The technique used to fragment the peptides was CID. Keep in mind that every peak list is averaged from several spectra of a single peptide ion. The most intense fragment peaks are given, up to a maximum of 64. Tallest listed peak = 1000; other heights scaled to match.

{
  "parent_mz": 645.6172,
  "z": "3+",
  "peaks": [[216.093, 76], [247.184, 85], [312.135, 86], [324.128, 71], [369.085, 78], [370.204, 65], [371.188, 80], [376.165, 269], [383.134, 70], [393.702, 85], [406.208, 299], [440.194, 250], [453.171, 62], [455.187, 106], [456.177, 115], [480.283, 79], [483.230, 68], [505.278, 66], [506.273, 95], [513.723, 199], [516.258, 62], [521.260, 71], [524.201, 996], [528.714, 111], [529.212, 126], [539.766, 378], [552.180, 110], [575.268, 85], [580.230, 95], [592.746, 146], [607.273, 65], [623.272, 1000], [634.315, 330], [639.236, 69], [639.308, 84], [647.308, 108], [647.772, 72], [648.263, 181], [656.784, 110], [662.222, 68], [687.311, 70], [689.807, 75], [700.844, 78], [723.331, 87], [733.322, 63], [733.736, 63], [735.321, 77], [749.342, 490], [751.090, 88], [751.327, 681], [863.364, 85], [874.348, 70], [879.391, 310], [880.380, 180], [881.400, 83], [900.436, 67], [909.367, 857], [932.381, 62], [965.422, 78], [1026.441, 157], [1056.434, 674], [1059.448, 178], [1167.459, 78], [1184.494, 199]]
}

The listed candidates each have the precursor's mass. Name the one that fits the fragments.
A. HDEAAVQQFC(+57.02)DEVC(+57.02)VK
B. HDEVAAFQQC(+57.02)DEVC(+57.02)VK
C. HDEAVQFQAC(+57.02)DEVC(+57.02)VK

A, HDEAAVQQFC(+57.02)DEVC(+57.02)VK.

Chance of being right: 99%
Explained peaks: b6^2 (312.135); int. AAVQ (370.204); int. EAAV (371.188); b7^2 (376.165); y3 (406.208); b8^2 (440.194); b4 (453.171); y7^2 (455.187); y4 (505.278); b9^2 (513.723); b5 (524.201); y8^2 (528.714); y8^2 M+1 (529.212); y9^2 (592.746); b6 (623.272); y5 (634.315); y10-H2O^2 (647.772); y10-NH3^2 (648.263); y10^2 (656.784); a7 (723.331); b7-H2O (733.322); y6 (749.342); b7 (751.327); b8 (879.391); b8 M+1 (880.380); y7 (909.367); b9 (1026.441); y8 (1056.434); y9-NH3 (1167.459); y9 (1184.494)